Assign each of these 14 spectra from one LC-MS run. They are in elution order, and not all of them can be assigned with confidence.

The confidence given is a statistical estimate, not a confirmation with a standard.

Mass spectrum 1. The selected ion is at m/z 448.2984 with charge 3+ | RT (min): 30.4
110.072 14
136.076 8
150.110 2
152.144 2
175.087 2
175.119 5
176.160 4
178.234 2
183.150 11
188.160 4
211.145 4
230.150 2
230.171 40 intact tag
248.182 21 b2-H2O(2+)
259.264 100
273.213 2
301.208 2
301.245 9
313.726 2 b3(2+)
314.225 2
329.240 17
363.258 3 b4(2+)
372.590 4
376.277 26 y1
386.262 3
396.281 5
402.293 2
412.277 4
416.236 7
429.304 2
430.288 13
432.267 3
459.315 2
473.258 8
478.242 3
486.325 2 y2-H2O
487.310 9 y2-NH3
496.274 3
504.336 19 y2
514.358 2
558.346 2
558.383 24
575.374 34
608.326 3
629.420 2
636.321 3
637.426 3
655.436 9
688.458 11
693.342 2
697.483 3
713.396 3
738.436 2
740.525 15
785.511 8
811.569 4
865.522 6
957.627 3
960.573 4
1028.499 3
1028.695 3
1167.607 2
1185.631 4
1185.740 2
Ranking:
#1 [Acetyl]-LK[TMT6plex]IVNQK[TMT6plex], 0.50

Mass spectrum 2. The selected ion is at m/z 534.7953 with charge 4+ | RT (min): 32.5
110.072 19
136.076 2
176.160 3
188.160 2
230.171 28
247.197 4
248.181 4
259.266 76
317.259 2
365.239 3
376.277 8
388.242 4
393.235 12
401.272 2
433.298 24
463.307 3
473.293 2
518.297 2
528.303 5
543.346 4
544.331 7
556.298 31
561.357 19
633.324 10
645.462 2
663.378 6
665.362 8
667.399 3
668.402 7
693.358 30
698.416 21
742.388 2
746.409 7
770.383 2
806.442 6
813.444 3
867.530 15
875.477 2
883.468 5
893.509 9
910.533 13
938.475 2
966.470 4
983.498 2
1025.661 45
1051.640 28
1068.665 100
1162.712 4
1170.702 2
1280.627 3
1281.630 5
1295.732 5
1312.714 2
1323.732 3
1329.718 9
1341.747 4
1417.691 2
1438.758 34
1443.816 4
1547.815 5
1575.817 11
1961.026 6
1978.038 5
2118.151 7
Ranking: no confident match

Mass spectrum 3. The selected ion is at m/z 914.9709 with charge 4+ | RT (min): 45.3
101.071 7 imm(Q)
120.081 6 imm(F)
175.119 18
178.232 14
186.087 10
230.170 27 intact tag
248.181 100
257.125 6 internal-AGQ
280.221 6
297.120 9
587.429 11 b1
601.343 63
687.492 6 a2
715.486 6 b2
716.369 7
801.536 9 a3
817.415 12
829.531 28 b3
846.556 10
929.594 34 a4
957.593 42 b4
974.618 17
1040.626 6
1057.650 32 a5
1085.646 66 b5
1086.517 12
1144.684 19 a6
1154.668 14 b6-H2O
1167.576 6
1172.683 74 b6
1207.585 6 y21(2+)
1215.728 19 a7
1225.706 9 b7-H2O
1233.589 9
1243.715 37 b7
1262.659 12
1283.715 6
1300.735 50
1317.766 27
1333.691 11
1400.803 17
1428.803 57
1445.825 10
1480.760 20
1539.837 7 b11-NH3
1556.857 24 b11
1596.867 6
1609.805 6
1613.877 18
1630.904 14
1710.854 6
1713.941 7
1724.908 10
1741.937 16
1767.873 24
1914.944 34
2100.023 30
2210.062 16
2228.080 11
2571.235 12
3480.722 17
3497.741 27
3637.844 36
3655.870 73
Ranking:
#1 [TMT6plex]-K[TMT6plex]QNQQSAAGQGQFGTEFASETNAQQVSK[TMT6plex], 0.80

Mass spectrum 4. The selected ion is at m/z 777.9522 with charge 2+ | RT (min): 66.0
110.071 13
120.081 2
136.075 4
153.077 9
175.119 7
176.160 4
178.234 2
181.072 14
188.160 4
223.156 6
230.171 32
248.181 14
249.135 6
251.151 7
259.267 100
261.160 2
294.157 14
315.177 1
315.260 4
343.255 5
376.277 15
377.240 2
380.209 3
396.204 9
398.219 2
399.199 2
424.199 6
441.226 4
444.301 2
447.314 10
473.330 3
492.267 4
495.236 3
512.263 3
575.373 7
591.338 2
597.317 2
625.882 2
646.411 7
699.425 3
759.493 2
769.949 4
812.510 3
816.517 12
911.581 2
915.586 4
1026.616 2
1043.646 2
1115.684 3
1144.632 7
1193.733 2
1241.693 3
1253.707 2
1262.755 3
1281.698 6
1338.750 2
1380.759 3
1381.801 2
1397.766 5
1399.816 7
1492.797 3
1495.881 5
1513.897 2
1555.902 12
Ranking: no reliable match

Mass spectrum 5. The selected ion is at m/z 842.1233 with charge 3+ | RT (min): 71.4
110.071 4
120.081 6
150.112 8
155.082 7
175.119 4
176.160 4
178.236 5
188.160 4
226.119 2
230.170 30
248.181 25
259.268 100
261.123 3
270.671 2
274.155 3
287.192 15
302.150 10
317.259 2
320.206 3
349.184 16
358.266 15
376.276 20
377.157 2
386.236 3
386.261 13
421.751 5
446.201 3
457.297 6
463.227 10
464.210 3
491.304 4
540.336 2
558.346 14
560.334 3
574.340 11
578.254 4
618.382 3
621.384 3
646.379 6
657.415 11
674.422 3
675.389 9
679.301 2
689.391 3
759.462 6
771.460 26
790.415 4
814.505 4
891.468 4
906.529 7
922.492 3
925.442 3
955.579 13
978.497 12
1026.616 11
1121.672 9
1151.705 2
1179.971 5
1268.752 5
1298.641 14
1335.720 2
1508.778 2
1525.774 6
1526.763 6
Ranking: unassigned

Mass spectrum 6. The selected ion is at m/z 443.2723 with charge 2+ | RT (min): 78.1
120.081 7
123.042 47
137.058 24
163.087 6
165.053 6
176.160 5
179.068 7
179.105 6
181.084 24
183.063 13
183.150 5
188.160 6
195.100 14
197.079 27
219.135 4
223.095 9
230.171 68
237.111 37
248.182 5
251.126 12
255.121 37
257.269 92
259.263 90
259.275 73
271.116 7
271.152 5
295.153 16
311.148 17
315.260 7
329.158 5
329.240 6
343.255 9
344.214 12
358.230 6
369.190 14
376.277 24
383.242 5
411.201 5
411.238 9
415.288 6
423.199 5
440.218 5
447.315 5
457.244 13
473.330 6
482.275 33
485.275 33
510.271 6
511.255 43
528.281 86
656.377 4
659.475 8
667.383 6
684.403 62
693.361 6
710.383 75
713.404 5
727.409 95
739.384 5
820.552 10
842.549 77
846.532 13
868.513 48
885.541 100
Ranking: not identified

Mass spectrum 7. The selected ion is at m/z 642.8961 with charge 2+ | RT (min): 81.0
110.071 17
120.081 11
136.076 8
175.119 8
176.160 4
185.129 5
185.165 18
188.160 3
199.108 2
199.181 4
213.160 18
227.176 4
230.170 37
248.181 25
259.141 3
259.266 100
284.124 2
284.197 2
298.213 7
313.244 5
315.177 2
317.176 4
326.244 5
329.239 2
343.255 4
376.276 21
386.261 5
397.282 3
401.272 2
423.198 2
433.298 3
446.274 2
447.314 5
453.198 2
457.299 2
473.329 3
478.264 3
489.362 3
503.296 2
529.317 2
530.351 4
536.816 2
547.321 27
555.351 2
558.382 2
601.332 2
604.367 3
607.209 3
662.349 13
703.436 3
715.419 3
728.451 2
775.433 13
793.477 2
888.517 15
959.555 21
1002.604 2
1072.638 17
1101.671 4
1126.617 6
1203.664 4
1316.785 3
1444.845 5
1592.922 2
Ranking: no confident match

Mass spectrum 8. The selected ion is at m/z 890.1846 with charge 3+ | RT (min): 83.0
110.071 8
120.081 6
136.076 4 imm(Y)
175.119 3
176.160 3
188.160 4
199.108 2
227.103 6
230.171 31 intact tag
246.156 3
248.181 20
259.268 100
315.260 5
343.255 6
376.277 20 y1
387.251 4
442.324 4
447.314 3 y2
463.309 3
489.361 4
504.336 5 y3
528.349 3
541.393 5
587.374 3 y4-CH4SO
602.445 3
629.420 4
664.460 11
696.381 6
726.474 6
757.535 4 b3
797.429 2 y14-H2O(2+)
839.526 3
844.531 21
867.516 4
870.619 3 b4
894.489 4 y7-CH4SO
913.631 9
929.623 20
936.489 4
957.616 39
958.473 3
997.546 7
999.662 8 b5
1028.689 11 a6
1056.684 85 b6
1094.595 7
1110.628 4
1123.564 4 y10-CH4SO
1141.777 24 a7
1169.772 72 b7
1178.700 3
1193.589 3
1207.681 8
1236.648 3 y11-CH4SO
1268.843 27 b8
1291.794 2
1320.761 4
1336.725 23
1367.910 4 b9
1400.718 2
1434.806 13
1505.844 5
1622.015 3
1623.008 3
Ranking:
#1 [TMT6plex]-K[TMT6plex]LGIEGLVVIGGDGSYM[Oxidation]GAK[TMT6plex] selected as M+1, 0.90
Elemental formula: C111[13C]12H206N25[15N]3O34S
Share of listed intensity explained: 44%
Order not fixed by the main ion series: K1-G3, I10-M17

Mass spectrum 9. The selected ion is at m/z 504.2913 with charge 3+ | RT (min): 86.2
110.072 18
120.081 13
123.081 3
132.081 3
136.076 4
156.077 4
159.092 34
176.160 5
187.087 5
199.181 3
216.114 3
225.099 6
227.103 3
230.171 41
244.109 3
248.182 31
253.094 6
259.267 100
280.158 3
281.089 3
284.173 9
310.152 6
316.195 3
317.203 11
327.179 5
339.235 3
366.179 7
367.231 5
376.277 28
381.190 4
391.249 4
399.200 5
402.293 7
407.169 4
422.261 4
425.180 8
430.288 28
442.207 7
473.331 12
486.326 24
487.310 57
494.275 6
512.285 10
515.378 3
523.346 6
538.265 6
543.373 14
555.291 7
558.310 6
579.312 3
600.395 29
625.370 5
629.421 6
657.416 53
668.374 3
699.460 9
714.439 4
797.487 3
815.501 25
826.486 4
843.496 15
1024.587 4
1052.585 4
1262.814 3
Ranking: no reliable match

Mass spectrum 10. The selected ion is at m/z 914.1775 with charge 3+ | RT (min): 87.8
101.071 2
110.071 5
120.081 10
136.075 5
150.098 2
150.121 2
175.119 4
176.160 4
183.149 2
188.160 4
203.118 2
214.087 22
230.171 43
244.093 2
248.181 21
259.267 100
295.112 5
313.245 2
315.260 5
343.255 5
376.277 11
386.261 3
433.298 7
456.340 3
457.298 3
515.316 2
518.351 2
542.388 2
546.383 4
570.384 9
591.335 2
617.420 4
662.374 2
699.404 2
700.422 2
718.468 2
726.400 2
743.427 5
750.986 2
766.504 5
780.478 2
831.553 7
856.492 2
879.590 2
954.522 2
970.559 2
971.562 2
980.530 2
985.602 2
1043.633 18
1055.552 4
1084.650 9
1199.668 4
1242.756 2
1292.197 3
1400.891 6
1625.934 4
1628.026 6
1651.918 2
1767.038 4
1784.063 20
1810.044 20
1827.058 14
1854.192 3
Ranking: no peptide assigned

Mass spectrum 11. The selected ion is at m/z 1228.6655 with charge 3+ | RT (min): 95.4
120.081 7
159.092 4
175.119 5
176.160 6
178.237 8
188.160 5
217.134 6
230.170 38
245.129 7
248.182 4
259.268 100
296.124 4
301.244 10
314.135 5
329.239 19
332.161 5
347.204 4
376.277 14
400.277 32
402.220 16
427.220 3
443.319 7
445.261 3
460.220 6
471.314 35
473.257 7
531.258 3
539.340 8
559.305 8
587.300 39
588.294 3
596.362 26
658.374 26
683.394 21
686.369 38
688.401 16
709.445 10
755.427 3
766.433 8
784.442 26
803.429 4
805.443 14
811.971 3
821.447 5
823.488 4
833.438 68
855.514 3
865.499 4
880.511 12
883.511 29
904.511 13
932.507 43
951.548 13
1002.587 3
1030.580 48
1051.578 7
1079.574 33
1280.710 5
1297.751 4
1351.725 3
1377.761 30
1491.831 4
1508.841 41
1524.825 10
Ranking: none found

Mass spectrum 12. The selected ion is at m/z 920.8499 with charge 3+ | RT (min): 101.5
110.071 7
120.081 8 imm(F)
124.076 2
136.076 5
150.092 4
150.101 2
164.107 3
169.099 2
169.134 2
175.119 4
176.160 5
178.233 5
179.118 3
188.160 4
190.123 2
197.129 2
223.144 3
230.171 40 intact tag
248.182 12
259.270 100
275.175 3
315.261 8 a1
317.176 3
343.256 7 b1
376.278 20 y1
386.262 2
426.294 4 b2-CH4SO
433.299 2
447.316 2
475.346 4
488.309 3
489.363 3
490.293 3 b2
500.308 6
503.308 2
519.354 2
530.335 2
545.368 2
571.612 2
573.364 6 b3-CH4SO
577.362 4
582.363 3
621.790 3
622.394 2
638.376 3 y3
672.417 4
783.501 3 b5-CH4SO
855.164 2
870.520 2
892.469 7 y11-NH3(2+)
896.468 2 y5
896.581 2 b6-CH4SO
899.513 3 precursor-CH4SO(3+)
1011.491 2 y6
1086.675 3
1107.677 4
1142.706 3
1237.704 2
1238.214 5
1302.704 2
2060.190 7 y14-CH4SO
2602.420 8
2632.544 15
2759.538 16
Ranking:
#1 [TMT6plex]-LM[Oxidation]FPILM[Oxidation]LTAK[TMT6plex]DEEFDK[TMT6plex], 0.45

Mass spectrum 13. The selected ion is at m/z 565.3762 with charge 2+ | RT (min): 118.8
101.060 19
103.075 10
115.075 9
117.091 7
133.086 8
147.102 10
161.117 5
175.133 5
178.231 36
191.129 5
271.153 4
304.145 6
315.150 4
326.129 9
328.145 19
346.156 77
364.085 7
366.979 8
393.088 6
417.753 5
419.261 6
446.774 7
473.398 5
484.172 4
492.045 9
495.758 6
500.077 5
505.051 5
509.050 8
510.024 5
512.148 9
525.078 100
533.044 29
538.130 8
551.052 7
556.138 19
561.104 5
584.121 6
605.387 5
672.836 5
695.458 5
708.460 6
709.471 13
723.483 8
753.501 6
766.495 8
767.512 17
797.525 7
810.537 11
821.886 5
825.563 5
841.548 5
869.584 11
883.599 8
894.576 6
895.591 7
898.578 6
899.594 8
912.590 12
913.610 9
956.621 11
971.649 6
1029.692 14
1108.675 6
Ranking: no peptide assigned

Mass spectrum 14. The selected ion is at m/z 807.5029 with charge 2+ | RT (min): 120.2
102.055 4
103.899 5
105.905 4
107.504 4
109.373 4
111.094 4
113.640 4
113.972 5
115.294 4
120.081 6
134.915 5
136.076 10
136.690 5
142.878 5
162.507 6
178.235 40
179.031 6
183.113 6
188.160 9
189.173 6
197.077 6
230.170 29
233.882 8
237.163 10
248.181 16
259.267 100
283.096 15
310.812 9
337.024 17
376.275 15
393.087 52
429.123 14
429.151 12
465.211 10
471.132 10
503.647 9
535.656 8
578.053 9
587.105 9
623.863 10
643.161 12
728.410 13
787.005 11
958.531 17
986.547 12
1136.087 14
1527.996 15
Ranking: no reliable match

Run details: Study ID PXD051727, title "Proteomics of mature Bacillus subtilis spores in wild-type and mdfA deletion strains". The sample originates from Bacillus subtilis PY79. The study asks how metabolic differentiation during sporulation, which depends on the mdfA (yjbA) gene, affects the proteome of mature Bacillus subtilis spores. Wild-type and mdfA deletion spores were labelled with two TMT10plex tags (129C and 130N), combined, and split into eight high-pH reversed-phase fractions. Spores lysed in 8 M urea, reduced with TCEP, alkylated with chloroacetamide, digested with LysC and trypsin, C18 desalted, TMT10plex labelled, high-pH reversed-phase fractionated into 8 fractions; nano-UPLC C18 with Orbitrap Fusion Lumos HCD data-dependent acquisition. Recorded for this sample: strain: PY79; material: mature spores; extract: high pH reversed-phase peptide fraction; fraction: 6. The sample was digested using trypsin.